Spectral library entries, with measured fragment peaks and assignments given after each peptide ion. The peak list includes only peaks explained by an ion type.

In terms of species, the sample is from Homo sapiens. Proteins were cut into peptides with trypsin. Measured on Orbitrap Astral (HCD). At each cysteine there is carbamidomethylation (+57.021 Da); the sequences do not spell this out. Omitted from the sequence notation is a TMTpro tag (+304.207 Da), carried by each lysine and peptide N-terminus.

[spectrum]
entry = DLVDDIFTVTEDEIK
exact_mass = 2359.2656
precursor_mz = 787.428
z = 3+
120.080 / 41 <imm. F>
451.315 / 39 <y1>
564.407 / 28 <y2>
632.403 / 15 <b3>
808.466 / 31 <y4>
862.445 / 100 <b5>
975.536 / 44 <b6>
1038.569 / 16 <y6>
Estimated probability: 0.99